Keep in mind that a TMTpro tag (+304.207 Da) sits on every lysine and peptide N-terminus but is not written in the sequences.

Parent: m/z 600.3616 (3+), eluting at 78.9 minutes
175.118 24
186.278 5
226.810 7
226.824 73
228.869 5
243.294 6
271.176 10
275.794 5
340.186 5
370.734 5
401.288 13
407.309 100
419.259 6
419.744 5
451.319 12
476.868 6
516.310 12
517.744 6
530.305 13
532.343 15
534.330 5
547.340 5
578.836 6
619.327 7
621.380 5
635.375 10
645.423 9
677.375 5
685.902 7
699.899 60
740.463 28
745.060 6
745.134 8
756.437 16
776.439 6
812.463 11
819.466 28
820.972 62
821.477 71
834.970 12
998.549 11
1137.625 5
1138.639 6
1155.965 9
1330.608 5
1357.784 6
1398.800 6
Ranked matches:
1. NLLREEPLEILR, probability 0.99
Modified residues: only the fixed ones; Formula: C74[13C]7H140N20[15N]2O23; Calculated monoisotopic mass: 1798.0637 Da; Mass error: -0.4 ppm; Explained intensity: 33%; Backbone bonds with an ion: 10 of 11; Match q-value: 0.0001; Order taken from the database: none
Peak assignments:
| m/z | ion |
|---|---|
| 175.118 | y1+ |
| 271.176 | y2-NH3+ |
| 340.186 | internal EPL |
| 370.734 | y6++ |
| 401.288 | y3+ |
| 419.259 | b1+ |
| 530.305 | b6++ |
| 532.343 | b2+ |
| 578.836 | b7++ |
| 635.375 | b8++ |
| 645.423 | b3+ |
| 699.899 | b9++ |
| 740.463 | y6+ |
| 756.437 | b10++ |
| 998.549 | y8+ |
| 1137.625 | y9-NH3+ |
| 1138.639 | b7-H2O+ |
| 1398.800 | b9+ |

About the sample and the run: Proteins were proteolysed with trypsin. Spectrometer: Orbitrap Fusion Lumos.